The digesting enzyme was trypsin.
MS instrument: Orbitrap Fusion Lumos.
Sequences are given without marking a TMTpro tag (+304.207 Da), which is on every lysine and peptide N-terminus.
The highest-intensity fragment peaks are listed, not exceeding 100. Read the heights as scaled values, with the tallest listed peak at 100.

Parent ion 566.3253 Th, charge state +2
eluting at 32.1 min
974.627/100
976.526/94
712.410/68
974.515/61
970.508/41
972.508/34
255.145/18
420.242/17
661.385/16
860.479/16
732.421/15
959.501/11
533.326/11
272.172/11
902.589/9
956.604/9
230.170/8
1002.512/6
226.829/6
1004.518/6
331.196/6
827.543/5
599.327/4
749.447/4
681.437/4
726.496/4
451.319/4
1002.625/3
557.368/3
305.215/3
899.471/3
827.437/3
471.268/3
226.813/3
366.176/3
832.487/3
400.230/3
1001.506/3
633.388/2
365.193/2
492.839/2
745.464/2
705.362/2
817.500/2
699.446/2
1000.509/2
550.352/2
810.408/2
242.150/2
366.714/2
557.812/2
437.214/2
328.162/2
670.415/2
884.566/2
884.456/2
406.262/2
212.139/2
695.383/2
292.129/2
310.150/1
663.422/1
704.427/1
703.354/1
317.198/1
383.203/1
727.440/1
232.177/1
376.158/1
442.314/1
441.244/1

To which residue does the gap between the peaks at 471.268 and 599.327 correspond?
The spacing of 128.059 matches glutamine (Q), whose residue mass is 128.059.

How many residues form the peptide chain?
Length: 7 residues.

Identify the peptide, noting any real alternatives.
DIQAQPR, 99%

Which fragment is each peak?
y2-NH3 = 255.145; y2 = 272.172; tag ion = 305.215; internal QAQ = 328.162; y3-NH3 = 383.203; y3 = 400.230; b1 = 420.242; internal IQAQ = 441.244; y4 = 471.268; b2 = 533.326; prec-NH3 2+ = 557.812; y5 = 599.327; a3 = 633.388; b3 = 661.385; y6-NH3 = 695.383; a4 = 704.427; y6 = 712.410; b4 = 732.421; a5 = 832.487; b5 = 860.479

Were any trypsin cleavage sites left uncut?
No.